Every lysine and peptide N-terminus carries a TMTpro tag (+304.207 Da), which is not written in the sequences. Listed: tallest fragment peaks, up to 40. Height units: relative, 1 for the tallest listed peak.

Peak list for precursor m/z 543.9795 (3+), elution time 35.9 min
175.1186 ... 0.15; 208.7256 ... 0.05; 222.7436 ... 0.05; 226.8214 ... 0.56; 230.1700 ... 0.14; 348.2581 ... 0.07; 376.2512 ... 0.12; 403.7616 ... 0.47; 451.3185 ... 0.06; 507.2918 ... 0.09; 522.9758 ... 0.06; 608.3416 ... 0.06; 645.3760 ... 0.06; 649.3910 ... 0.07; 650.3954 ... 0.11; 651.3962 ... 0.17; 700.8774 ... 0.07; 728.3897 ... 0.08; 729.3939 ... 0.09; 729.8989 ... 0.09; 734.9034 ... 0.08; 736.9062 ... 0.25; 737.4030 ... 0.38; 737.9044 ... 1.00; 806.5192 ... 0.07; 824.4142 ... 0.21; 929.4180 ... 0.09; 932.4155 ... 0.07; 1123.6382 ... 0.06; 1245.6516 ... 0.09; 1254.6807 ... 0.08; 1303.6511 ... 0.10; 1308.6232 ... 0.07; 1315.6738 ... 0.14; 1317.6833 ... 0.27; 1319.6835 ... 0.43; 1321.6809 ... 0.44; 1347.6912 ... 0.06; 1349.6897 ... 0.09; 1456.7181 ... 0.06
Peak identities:
mz,ion
175.1186,y1
348.2581,a1
376.2512,b1
403.7616,y4^2+
507.2918,b2
608.3416,b3
806.5192,y4
824.4142,b5
1123.6382,y7
1254.6807,y8
Possible sequences:
#1 AMTTDAQKR [confident]
Mods: only the fixed ones | Formula: C56[13C]14H122N16[15N]4O21S | Calculated monoisotopic mass: 1628.9165 Da

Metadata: The proteins underwent trypsin digestion. Spectra were acquired on Orbitrap Fusion Lumos.